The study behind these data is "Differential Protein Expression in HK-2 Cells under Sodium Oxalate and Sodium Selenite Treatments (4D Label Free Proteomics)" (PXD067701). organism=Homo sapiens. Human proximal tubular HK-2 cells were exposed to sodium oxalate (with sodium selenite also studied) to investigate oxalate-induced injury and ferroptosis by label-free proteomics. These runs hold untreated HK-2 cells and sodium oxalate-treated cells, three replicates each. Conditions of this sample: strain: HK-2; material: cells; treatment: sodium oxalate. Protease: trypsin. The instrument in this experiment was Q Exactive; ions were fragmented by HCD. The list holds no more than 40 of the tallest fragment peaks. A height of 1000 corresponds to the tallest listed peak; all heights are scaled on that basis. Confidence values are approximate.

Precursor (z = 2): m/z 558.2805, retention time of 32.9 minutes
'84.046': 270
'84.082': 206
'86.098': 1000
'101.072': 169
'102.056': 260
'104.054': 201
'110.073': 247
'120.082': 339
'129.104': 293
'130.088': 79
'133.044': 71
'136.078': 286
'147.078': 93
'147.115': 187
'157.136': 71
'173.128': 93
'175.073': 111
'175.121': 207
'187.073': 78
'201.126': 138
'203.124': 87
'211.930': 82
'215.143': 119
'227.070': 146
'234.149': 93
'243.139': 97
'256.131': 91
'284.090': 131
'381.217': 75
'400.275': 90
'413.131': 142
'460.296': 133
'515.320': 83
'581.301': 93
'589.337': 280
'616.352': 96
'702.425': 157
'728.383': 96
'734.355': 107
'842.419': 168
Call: SSVNFAEFSK [99%]
Mods: none; Molecular formula: C50H74N12O17; Theoretical neutral mass: 1114.5295 Da; Mass error: +15.2 ppm; Intensity explained: 36%; Bonds covered: 7 of 9; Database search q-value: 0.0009; From protein: High mobility group protein B2 (HMGB2, P26583); Protein positions: 34-43; Taxon: Homo sapiens; Observed mass: 1114.546 Da; Cleavage: one end was not made by the enzyme; Order not fixed by the main ion series: A6-E7
Annotation:
'84.046': 270 imm E-H2O
'84.082': 206 imm K-NH3
'86.098': 1000 ?
'101.072': 169 ?
'102.056': 260 imm E
'104.054': 201 ?
'110.073': 247 ?
'120.082': 339 imm F
'129.104': 293 y(1)-H2O
'130.088': 79 y(1)-NH3
'133.044': 71 ?
'136.078': 286 ?
'147.078': 93 a(2)
'147.115': 187 y(1)
'157.136': 71 ?
'173.128': 93 ?
'175.073': 111 b(2)
'175.121': 207 ?
'187.073': 78 ?
'201.126': 138 ?
'203.124': 87 ?
'211.930': 82 ?
'215.143': 119 ?
'227.070': 146 ?
'234.149': 93 y(2)
'243.139': 97 ?
'256.131': 91 b(3)-H2O
'284.090': 131 ?
'381.217': 75 y(3)
'400.275': 90 ?
'413.131': 142 ?
'460.296': 133 ?
'515.320': 83 ?
'581.301': 93 y(5)
'589.337': 280 ?
'616.352': 96 ?
'702.425': 157 ?
'728.383': 96 y(6)
'734.355': 107 ?
'842.419': 168 y(7)